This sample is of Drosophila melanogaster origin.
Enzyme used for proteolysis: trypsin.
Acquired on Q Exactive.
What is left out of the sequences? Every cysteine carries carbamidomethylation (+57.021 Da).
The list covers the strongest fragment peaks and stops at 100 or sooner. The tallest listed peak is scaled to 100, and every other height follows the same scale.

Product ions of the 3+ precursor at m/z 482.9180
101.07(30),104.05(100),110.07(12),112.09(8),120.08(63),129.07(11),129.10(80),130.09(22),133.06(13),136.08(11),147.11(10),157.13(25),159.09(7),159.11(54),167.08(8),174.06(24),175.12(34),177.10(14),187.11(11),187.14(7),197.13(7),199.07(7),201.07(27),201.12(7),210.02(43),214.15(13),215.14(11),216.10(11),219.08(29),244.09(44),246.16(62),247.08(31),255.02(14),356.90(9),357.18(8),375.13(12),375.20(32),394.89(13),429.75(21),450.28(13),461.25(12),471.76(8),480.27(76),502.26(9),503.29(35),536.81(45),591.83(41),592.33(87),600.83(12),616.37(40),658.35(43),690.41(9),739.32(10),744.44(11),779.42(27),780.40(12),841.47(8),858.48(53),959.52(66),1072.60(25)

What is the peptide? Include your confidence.
MDQLTNQLKEAR
Reliability: 0.99
Alternatives: -

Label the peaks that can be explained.
101.07 = imm. Q, 104.05 = imm. M, 112.09 = imm. R-17, 175.12 = y1, 187.14 = int LT-28, 197.13 = int LT-18, 215.14 = int LT, 216.10 = int TN, 219.08 = a2, 244.09 = int DQ, 246.16 = y2, 247.08 = b2, 357.18 = int DQL, 375.13 = b3, 375.20 = y3, 429.75 = y7^2, 471.76 = y8-17^2, 480.27 = y8^2, 503.29 = y4, 536.81 = y9^2, 591.83 = y10-18^2, 592.33 = y10-17^2, 600.83 = y10^2, 616.37 = y5, 658.35 = y11^2, 744.44 = y6, 858.48 = y7, 959.52 = y8, 1072.60 = y9

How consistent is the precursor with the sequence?
Computed m/z 482.9172, giving +1.7 ppm error.

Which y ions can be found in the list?
y1, y2, y3, y4, y5, y6, y7, y8, y9, y10 and y11.

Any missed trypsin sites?
It contains 1, located after K9.